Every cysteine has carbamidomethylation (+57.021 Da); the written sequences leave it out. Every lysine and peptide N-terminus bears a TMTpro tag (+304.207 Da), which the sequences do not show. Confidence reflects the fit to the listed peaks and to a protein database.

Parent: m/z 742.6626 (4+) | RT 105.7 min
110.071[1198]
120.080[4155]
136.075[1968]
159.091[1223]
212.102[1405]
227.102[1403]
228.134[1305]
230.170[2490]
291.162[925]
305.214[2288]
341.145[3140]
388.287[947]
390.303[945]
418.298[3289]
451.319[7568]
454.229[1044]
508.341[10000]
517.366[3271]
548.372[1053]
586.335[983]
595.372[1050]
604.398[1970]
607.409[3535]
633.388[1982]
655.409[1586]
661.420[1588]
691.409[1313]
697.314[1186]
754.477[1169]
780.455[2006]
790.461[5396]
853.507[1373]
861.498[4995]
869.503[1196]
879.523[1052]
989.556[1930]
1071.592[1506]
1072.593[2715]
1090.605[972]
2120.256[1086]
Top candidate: IVSGEAQTVQVTPENLQDFVGK, 99%
Calculated monoisotopic mass: 2966.6210 Da; Cleavages seen: 13 of 21; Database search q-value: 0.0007; Protein: Lon protease homolog, mitochondrial (Lonp1, Q8CGK3); Position in protein: 716-737; Taxon: Mus musculus; Neutral mass: 2966.621 Da; Stretches of unproven order: V9-Q17
Ion assignments: 120.080 is imm(F), 227.102 is int(PE), 228.134 is int(VQ), 305.214 is tag ion, 341.145 is int(PEN), 390.303 is a1, 418.298 is b1, 451.319 is y1, 454.229 is int(PENL), 508.341 is y2, 517.366 is b2, 604.398 is b3, 607.409 is y3, 661.420 is b4, 697.314 is int(PENLQD), 754.477 is y4, 790.461 is b5, 861.498 is b6, 869.503 is y5, 989.556 is b7, 1072.593 is b8-H2O, 1090.605 is b8

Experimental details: The biological material was derived from Mus musculus. The study asks whether the phosphatases Phlpp1 and Phlpp2 regulate endochondral ossification and how their loss changes chondrocyte signaling. Chondrocytes from wild type, Phlpp1-/-, Phlpp2-/- and Phlpp1/2 double knockout mice were profiled by TMTpro-multiplexed total and phospho-proteomics, alongside transcriptomics. Experimental condition: material: chondrocytes; extract: total protein (unenriched); fraction: 04. The digestion used trypsin. Mass spectrometer used: Orbitrap Fusion Lumos.